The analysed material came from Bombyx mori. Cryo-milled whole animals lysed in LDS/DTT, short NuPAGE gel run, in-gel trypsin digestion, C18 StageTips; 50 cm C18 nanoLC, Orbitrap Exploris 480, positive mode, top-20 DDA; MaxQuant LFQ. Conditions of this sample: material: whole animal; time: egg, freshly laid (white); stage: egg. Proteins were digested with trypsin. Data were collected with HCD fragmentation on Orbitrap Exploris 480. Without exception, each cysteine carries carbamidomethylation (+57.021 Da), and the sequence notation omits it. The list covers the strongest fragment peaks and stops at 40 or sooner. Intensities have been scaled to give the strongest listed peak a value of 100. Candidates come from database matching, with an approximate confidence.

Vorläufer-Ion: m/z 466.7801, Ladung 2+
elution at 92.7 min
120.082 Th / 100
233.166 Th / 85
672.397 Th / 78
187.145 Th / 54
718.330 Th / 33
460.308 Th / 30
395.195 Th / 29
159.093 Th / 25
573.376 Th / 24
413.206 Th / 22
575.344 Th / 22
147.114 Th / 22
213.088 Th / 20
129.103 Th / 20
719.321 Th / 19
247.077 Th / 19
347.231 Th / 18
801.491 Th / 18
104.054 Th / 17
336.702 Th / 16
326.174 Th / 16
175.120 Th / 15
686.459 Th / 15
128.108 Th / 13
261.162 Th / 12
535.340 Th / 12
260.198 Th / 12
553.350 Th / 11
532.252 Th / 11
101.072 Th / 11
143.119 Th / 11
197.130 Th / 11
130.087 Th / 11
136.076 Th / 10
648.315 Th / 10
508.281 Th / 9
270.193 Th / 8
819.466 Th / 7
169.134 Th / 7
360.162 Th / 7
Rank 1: IFPDLSIK
Conf.: near certain, 99%
Modifications: none; Mass error: +8.3 ppm; Matched intensity: 52%; Backbone bonds with an ion: 6 of 7; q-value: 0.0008; Source protein: Eukaryotic translation initiation factor 4H (733087, Q0ZB75); Location: 56-63; Organism: Bombyx mori; Observed mass: 931.546 Da; Order taken from the database: D4-L5
Assignments:
120.082 Th / 100 = imm. F
233.166 Th / 85 = a2
672.397 Th / 78 = y6
187.145 Th / 54 = none
718.330 Th / 33 = none
460.308 Th / 30 = none
395.195 Th / 29 = none
159.093 Th / 25 = none
573.376 Th / 24 = none
413.206 Th / 22 = int(PDLS)
575.344 Th / 22 = y5
147.114 Th / 22 = y1
213.088 Th / 20 = int(PD)
129.103 Th / 20 = y1-H2O
719.321 Th / 19 = none
247.077 Th / 19 = none
347.231 Th / 18 = y3
801.491 Th / 18 = none
104.054 Th / 17 = none
336.702 Th / 16 = y6++
326.174 Th / 16 = int(PDL)
175.120 Th / 15 = none
686.459 Th / 15 = none
128.108 Th / 13 = none
261.162 Th / 12 = b2
535.340 Th / 12 = none
260.198 Th / 12 = y2
553.350 Th / 11 = none
532.252 Th / 11 = none
101.072 Th / 11 = none
143.119 Th / 11 = none
197.130 Th / 11 = none
130.087 Th / 11 = y1-NH3
136.076 Th / 10 = none
648.315 Th / 10 = none
508.281 Th / 9 = none
270.193 Th / 8 = none
819.466 Th / 7 = y7
169.134 Th / 7 = none
360.162 Th / 7 = none
Apparently also in the isolation window: MDILTAIR, 2+, precursor 466.77. Ions: y1 at 175.12; b2 at 247.08; b3 at 360.16; y5 at 573.38; y6 at 686.46; y7 at 801.49